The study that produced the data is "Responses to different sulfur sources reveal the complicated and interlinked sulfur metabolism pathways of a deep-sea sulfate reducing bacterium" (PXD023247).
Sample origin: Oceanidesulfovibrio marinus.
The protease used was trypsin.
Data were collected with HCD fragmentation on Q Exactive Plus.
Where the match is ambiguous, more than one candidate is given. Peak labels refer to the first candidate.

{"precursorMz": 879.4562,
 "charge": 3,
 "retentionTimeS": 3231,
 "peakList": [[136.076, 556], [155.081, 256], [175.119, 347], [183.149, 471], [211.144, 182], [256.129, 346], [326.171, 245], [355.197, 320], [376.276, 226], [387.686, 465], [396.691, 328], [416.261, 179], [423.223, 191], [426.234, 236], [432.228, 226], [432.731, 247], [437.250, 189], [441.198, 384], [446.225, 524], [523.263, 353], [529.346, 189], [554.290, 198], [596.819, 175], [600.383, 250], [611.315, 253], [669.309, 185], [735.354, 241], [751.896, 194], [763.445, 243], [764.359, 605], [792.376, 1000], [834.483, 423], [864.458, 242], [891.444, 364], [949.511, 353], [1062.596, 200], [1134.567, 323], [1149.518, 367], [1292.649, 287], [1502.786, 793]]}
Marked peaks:
  175.119 y1
  416.261 y3
  529.346 y4
  600.383 y5
  763.445 y6
  834.483 y7
  949.511 y8
  1062.596 y9
  1292.649 y11
  1502.786 y13
  751.896 y13++
  735.354 b5
  792.376 b6
  891.444 b7
  1134.567 b10
  864.458 y16-H2O++
  183.149 int. PI-CO
  211.144 int. PI
  326.171 int. PID
  441.198 int. PIDD
  669.309 int. PIDDLD
  136.076 imm Y
Top hit: [TMT6plex]-AAM[Oxidation]DTGVATAPIDDLDAYALQLR
Estimated probability: 99%
Formula: C111[13C]4H187N28[15N]O39S; Error: +3.8 ppm; Intensity explained: 58%; Bond coverage: 13 of 22; Organism: Oceanidesulfovibrio marinus